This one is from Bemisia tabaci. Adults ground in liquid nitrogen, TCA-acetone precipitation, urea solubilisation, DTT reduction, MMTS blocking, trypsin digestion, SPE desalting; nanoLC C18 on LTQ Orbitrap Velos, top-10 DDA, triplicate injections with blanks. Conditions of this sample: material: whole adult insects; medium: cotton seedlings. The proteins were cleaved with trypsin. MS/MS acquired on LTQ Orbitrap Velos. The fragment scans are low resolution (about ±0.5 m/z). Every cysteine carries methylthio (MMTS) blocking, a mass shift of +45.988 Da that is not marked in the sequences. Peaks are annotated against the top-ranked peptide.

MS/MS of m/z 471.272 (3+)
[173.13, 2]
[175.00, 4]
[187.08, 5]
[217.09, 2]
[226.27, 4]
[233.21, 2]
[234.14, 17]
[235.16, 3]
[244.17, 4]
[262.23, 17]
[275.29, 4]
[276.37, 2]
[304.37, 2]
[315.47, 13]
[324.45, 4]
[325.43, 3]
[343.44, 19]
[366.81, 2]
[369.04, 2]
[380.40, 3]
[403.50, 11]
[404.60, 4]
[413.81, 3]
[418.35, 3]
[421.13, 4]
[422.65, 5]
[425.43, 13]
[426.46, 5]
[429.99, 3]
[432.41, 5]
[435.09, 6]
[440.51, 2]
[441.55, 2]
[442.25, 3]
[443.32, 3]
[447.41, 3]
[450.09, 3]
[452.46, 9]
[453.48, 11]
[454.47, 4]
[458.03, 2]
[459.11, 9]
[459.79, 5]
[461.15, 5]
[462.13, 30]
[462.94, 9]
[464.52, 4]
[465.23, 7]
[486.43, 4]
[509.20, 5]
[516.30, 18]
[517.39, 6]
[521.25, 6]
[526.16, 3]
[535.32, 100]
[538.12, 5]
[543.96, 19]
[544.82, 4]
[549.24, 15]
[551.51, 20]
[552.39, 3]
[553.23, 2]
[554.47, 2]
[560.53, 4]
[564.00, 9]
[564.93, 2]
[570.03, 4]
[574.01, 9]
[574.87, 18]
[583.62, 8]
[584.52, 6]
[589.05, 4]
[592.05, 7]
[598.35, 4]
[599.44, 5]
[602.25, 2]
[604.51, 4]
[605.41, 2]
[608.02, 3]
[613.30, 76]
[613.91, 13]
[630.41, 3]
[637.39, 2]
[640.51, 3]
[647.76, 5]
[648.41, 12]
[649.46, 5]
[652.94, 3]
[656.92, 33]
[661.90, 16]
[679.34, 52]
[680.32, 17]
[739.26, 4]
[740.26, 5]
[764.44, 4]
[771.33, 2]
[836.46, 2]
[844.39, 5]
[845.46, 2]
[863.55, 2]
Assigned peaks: 535.32 y9++ | 613.30 y11++ | 656.92 y12++ | 462.13 y3 | 549.24 y4 | 648.41 y5 | 462.94 y3 iso1 | 649.46 y5 iso1 | 187.08 b2 | 844.39 y7 | 764.44 b8 | 244.17 b3 | 863.55 b9 | 845.46 y7 iso1
Interpretation: VSGVPKPVVSWTR
Assignment confidence: 99%
Runners-up: -
Modified residues: none | Chemical formula: C65H106N18O17 | Theoretical neutral mass: 1410.7983 Da | Intensity explained: 35% | Cleavages seen: 8 of 12 | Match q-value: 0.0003 | Source protein: non-specific serine/threonine protein kinase (BEMITA_LOCUS3582, A0A9P0G4C6) | Protein's organism: Bemisia tabaci | Neutral mass: 1410.794 Da | Order taken from the database: P5-K6, P7-V8, W11-R13